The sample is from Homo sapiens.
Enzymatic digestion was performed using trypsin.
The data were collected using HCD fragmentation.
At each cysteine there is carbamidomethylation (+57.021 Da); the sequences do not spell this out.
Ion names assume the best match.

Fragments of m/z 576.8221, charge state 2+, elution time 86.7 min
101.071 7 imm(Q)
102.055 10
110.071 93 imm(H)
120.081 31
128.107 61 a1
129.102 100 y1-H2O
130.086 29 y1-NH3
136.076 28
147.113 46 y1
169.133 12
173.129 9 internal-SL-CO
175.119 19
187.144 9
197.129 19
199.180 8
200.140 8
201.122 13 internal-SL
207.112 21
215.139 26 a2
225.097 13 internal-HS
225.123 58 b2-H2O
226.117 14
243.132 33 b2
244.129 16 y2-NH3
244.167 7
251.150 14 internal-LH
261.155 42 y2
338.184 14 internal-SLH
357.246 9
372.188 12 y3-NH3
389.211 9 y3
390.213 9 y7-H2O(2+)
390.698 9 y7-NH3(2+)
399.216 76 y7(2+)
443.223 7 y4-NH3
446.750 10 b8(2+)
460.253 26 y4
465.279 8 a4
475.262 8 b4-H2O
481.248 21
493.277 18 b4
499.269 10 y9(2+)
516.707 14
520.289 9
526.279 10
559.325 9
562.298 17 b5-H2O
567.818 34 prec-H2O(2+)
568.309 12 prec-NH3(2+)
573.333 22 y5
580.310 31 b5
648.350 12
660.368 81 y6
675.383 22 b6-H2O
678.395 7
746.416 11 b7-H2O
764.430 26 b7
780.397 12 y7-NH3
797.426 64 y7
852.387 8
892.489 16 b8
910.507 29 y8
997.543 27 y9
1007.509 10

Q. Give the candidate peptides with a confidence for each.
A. (ac)-LSLHSIAQNK (confidence 99%)